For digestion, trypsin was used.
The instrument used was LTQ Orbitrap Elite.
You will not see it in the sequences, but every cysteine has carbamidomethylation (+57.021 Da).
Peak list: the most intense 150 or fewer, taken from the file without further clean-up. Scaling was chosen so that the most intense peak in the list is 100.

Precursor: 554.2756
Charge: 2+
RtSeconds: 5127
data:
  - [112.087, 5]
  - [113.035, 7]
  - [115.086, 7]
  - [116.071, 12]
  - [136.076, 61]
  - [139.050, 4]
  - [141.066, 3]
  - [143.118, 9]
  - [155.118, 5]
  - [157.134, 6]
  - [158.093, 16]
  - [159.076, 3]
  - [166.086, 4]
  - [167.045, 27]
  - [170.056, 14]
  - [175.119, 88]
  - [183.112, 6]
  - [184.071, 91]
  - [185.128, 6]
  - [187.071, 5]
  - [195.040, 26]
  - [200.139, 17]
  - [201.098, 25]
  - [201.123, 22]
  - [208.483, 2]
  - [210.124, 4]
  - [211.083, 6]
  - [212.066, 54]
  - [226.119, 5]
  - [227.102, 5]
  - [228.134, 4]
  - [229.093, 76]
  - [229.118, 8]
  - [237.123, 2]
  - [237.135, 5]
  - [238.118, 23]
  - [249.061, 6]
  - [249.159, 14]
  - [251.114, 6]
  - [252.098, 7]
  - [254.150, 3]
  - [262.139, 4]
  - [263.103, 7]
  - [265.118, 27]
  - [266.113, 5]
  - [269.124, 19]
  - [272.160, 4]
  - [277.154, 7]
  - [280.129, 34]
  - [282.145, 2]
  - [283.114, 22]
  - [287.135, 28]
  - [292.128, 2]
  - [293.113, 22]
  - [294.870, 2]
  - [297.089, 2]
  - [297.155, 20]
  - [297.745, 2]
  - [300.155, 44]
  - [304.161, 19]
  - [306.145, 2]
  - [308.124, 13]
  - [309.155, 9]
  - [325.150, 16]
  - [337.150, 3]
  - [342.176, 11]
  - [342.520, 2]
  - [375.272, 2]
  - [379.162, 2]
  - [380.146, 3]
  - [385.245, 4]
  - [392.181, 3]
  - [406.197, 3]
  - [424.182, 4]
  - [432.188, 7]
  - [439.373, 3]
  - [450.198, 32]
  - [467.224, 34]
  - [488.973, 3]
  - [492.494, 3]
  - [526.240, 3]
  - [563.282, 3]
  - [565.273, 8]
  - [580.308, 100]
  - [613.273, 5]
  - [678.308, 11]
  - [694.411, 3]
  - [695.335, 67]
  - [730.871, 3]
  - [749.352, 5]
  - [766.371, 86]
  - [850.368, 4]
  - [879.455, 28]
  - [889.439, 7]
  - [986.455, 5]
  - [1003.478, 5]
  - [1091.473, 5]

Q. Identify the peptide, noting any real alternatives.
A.
  NNLADIYER, 99%

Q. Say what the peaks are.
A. 175.119 (y1 +R); 304.161 (y2 +E); 467.224 (y3 +Y); 580.308 (y4 +I); 695.335 (y5 +D); 766.371 (y6 +A); 879.455 (y7 +L); 229.093 (b2 +NN); 342.176 (b3 +L); 158.093 (y1-NH3); 287.135 (y2-NH3); 450.198 (y3-NH3); 563.282 (y4-NH3); 282.145 (y4-NH3^2); 678.308 (y5-NH3); 749.352 (y6-NH3); 211.083 (b2-H2O); 212.066 (b2-NH3); 325.150 (b3-NH3); 201.098 (a2); 157.134 (int. LA-CO); 159.076 (int. AD-CO); 185.128 (int. LA); 187.071 (int. AD); 200.139 (int. NL-CO); 201.123 (int. DI-CO); 228.134 (int. NL); 229.118 (int. DI); 249.159 (int. IY-CO); 265.118 (int. YE-CO); 277.154 (int. IY); 293.113 (int. YE); 300.155 (int. LAD); 392.181 (int. DIY); 406.197 (int. IYE); 112.087 (imm R-NH3); 136.076 (imm Y)

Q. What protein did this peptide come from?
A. Glycoside hydrolase family 5 domain-containing protein (MGAL_10B049370, A0A8B6EGW6), residues 90 to 98.

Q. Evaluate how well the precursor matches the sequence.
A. The m/z should be 554.2751 in theory, so the error is +0.9 ppm.

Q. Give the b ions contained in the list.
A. b2 and b3.

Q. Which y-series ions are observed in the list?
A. y1, y2, y3, y4, y5, y6 and y7.